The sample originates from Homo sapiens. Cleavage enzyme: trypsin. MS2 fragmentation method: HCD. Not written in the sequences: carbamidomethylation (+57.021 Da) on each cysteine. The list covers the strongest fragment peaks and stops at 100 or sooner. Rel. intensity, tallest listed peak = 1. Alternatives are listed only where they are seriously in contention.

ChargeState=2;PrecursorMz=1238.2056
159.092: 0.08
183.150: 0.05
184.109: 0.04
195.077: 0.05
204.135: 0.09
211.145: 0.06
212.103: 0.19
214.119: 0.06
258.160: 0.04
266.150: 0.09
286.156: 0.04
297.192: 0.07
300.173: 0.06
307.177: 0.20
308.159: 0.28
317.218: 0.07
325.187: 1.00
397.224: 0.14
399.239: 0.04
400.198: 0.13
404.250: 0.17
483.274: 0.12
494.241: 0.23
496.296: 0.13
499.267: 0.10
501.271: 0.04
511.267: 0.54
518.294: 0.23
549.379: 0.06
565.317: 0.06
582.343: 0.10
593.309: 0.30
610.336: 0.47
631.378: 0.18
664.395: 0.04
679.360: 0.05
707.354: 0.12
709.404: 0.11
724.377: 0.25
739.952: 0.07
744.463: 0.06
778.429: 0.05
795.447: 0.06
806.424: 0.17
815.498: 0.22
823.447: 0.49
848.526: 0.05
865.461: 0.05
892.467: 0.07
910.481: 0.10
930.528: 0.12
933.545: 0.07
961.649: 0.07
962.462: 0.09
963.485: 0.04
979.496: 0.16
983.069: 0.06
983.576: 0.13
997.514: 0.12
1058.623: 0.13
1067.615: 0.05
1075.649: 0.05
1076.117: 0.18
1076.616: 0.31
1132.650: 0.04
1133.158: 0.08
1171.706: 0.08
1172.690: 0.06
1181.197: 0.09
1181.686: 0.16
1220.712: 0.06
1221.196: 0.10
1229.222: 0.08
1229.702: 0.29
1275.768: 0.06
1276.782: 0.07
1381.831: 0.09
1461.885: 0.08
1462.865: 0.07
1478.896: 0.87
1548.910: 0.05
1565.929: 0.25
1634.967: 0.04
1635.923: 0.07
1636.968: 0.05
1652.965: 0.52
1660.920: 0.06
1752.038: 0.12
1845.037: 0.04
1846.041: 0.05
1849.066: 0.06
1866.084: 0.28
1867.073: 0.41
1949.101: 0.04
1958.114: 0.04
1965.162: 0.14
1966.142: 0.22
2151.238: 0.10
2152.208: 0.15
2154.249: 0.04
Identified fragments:
* 159.092 = W immonium
* 183.150 = internal PI-CO
* 184.109 = a2
* 195.077 = b2-NH3
* 204.135 = y2
* 211.145 = internal PI
* 212.103 = b2
* 214.119 = internal VN
* 258.160 = internal WV-CO
* 286.156 = internal WV
* 297.192 = a3
* 300.173 = internal IW
* 307.177 = b3-H2O
* 308.159 = b3-NH3
* 317.218 = y3
* 325.187 = b3
* 397.224 = internal PIW
* 399.239 = internal IWV
* 400.198 = internal WVN
* 404.250 = y4
* 483.274 = a4
* 494.241 = b4-NH3
* 496.296 = internal PIWV
* 499.267 = internal WVNV
* 501.271 = y5-NH3
* 511.267 = b4
* 518.294 = y5
* 549.379 = internal PPLLK
* 582.343 = a5
* 593.309 = b5-NH3
* 610.336 = b5
* 631.378 = y6
* 707.354 = b6-NH3
* 709.404 = internal PIWVNV
* 724.377 = b6
* 739.952 = y14(2+)
* 744.463 = y7
* 806.424 = b7-NH3
* 815.498 = y8
* 823.447 = b7
* 892.467 = b8-H2O
* 910.481 = b8
* 930.528 = y9
* 933.545 = y18(2+)
* 979.496 = b9-H2O
* 983.069 = y19(2+)
* 983.576 = y19(2+) iso1
* 997.514 = b9
* 1058.623 = y10
* 1076.117 = y20(2+)
* 1076.616 = y20(2+) iso1
* 1132.650 = y21(2+)
* 1133.158 = y21(2+) iso1
* 1171.706 = y11
* 1229.702 = precursor-NH3(2+)
* 1381.831 = y13
* 1461.885 = y14-NH3
* 1478.896 = y14
* 1548.910 = y15-NH3
* 1565.929 = y15
* 1634.967 = y16-H2O
* 1635.923 = y16-NH3
* 1652.965 = y16
* 1660.920 = b15
* 1752.038 = y17
* 1845.037 = b17
* 1846.041 = b17 iso1
* 1849.066 = y18-NH3
* 1866.084 = y18
* 1867.073 = y18 iso1
* 1958.114 = b18
* 1965.162 = y19
* 2151.238 = y20
Proposed peptides:
1) NPIWVNVSSPPLLKDALLNSLGK [secure, 99%]
Chemical formula: C114H187N29O32 | Monoisotopic mass: 2474.3897 Da | Error: +2.8 ppm | Share of listed intensity explained: 86% | Backbone bonds with an ion: 19 of 22 | From protein: Aldo-keto reductase family 1 member D1 (AKR1D1, P51857) | Protein positions: 227-249 | Taxon: Homo sapiens | Observed mass: 2474.397 Da | Residues the ladder does not order: N1-P2, P11-L12, G22-K23